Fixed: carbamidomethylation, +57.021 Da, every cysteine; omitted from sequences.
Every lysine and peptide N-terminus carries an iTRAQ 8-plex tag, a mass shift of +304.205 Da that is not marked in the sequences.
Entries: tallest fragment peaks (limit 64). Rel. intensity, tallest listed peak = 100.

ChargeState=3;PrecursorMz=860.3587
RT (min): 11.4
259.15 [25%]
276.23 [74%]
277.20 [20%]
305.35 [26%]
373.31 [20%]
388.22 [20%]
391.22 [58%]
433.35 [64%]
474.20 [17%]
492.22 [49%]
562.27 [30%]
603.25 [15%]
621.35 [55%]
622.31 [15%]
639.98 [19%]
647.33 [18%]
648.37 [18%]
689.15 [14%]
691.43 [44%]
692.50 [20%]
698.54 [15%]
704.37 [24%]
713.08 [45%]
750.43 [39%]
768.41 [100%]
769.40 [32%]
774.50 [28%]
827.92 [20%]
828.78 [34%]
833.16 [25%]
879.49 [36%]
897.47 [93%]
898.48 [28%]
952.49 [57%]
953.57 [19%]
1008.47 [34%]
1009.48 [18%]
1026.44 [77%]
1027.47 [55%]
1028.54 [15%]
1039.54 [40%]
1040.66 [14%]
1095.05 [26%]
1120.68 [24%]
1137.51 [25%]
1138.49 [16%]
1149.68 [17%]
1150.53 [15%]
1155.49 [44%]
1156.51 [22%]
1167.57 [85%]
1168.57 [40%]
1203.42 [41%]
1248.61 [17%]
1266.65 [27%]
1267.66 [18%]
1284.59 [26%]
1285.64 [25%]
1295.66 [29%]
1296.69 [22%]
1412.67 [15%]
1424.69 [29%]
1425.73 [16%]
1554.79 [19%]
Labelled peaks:
mz,ion
276.23,y2 +TR
391.22,y3 +D
492.22,y4 +T
621.35,y5 +E
768.41,y6 +M(ox)
897.47,y7 +E
1026.44,y8 +E
1155.49,y9 +E
1284.59,y10 +E
1412.67,y11 +Q
433.35,b1 +Q
562.27,b2 +E
691.43,b3 +E
952.49,b5 +M(ox)N
1039.54,b6 +S
1167.57,b7 +Q
1295.66,b8 +Q
1424.69,b9 +E
713.08,b9²⁺
1095.05,b15²⁺
1203.42,b17²⁺ +DT
259.15,y2-NH3
373.31,y3-H2O
474.20,y4-H2O
603.25,y5-H2O
1008.47,y8-H2O
1137.51,y9-H2O
1149.68,b7-H2O
833.16,b11-H2O²⁺
622.31,y5+i
692.50,b3+i
769.40,y6+i
898.48,y7+i
953.57,b5+i
1027.47,y8+i
1040.66,b6+i
1138.49,y9-H2O+i
1156.51,y9+i
1168.57,b7+i
1285.64,y10+i
1296.69,b8+i
1425.73,b9+i
Call: QEEM(ox)NSQQEEEEM(ox)ETDTR
Est. probability: 0.99
Mods: oxidation on M4 and oxidation on M13; Elemental formula: C92[13C]7H159N28[15N]O47S2; Mass error: -1.8 ppm; Bonds covered: 16 of 17; Protein: Splicing factor 3b, subunit 2 (Predicted), isoform CRA_a (Sf3b2, A6HZ38)

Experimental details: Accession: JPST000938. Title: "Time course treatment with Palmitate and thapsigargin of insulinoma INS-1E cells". The sample under study is from Rattus rattus. Sample conditions: material: INS-1E insulinoma cells; strain: INS-1E. The proteins were cleaved with trypsin. Peptides were fragmented with CID and the spectra were recorded on LTQ Orbitrap Velos. MS2 resolution: low (0.5 m/z tolerance).